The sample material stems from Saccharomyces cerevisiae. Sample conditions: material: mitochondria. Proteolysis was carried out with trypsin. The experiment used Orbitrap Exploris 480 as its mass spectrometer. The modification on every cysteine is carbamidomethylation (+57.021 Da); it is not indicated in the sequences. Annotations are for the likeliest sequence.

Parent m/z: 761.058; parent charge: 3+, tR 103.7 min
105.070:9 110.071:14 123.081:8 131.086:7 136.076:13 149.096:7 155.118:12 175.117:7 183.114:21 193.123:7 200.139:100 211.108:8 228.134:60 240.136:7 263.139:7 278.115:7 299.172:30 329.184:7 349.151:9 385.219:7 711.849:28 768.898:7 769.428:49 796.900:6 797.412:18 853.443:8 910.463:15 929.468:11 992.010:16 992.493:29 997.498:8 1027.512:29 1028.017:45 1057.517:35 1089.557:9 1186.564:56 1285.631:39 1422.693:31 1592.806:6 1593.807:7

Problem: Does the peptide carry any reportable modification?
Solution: No modifications to list.

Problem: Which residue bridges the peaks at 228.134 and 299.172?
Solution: With a residue mass of 71.037, alanine (A) matches the gap of 71.038.

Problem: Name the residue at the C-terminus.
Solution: Arginine, i.e. R.

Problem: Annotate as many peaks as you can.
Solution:
a2 200.139
b2 228.134
y10 1186.564
y6 769.428
y18^2+ 13C 1028.017
y11 1285.631
y9 1057.517
y12 1422.693
b3 299.172
y18^2+ 1027.512
y12^2+ 711.849
y17^2+ 992.010
y16^2+ 910.463
Imm-H 110.071
Imm-Y 136.076
y7 929.468
int AYN 349.151
b2-NH3 211.108
y15^2+ 853.443
int YN 278.115
y14 13C 1593.807
y6^2+ 385.219
y1 175.117
y14^2+ 796.900
y14 1592.806

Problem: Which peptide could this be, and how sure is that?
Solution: NLAYNIGIHVEGACPQIQQR
How sure: high, 99%
Other possibilities: none close

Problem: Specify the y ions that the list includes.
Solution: y1, y6, y7, y9, y10, y11, y12, y14, y15, y16, y17 and y18.

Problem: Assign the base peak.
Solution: m/z 200.139 = a2; the first 2 residues (NL), charge 1+, minus CO.